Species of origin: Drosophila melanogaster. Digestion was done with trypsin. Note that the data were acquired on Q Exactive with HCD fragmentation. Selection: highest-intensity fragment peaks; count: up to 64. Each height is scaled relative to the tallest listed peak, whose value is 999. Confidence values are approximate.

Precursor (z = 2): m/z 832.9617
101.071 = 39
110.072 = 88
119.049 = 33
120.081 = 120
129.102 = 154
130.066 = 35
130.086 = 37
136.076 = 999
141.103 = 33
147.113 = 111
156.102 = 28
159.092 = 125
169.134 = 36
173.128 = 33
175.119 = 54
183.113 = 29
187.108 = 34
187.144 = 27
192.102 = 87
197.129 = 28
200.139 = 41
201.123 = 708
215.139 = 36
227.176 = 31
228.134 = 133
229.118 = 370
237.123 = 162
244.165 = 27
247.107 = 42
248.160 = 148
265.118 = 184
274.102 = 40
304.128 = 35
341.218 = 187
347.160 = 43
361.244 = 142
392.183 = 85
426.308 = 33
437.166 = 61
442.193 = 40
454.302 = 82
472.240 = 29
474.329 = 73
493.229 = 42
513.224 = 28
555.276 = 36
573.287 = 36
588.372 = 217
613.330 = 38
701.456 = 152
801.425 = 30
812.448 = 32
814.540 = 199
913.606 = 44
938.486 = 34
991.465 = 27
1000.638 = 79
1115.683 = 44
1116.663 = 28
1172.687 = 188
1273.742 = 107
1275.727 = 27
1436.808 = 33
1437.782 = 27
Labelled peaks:
y1-H2O: 129.10
y1-NH3: 130.09
imm(Y): 136.08
y1: 147.11
internal-SV: 187.11
internal-IT-CO: 187.14
internal-IT-H2O: 197.13
internal-IN-CO: 200.14
a2: 201.12
internal-IT: 215.14
internal-LI: 227.18
internal-IN: 228.13
b2: 229.12
internal-YT-CO: 237.12
internal-YT-H2O: 247.11
y2: 248.16
internal-YT: 265.12
internal-TGD: 274.10
internal-LIN: 341.22
y3: 361.24
b3: 392.18
internal-YTGD: 437.17
internal-LINI: 454.30
y4: 474.33
b4: 493.23
y5: 588.37
y6: 701.46
y7: 814.54
y8: 913.61
y9: 1000.64
y11: 1172.69
y12: 1273.74
y13: 1436.81
Possible sequences:
#1 DIYTGDSVLINIITK (firm, 99%)
Modifications: none | Calculated mass: 1663.9033 Da | Mass error: +3.4 ppm | Explained intensity: 79% | Backbone bonds with an ion: 12 of 14 | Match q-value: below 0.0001 | Protein: Proteasome subunit beta type-1 (Prosbeta6, P40304) | Location: 208-222 | Order not shown by the fragments: D1-I2, G5-D6